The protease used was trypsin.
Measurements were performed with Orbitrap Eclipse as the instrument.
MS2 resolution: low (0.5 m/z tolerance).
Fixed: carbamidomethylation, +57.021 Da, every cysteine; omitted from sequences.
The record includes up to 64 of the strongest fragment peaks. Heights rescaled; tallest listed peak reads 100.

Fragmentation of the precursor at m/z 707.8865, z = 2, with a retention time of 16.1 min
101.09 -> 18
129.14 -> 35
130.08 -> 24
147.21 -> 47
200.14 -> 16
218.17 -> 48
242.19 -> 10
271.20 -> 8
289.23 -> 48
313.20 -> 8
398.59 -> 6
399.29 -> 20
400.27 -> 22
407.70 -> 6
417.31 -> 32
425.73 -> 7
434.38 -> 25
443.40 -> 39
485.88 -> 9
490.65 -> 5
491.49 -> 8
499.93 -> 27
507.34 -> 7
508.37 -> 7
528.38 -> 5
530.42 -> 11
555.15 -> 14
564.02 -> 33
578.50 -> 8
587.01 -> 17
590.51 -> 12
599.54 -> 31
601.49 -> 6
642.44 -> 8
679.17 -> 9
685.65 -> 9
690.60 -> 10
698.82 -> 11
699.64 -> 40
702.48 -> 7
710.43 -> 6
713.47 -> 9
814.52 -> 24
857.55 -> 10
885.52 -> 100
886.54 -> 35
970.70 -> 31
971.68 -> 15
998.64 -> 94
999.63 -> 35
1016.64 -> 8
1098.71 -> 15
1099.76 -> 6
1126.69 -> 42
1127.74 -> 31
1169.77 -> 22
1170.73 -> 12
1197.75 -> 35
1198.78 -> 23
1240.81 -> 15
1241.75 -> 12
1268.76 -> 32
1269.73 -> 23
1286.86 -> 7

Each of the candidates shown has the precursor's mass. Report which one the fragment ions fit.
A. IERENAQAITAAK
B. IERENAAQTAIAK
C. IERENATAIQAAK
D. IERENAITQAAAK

IERENATAIQAAK, labeled C. The b and y ions that match come to 16 for A, 14 for B, 25 for C and 16 for D.

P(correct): 99%
Peak annotations:
m/z 129.14: y1-H2O
m/z 147.21: y1
m/z 200.14: y2-H2O
m/z 218.17: y2
m/z 271.20: y3-H2O
m/z 289.23: y3
m/z 399.29: b3
m/z 400.27: y4-NH3
m/z 407.70: b7 2+
m/z 417.31: y4
m/z 443.40: b8 2+
m/z 499.93: b9 2+ or y10-H2O 2+
m/z 528.38: b4
m/z 530.42: y5
m/z 564.02: b10 2+
m/z 587.01: y11 2+
m/z 599.54: b11 2+
m/z 601.49: y6
m/z 642.44: b5
m/z 698.82: p-H2O 2+
m/z 702.48: y7
m/z 713.47: b6
m/z 814.52: b7
m/z 857.55: a8
m/z 885.52: b8
m/z 886.54: b8 13C
m/z 998.64: b9
m/z 999.63: b9 13C
m/z 1016.64: y10
m/z 1098.71: a10
m/z 1126.69: b10
m/z 1127.74: b10 13C
m/z 1197.75: b11
m/z 1198.78: b11 13C
m/z 1268.76: b12
m/z 1269.73: b12 13C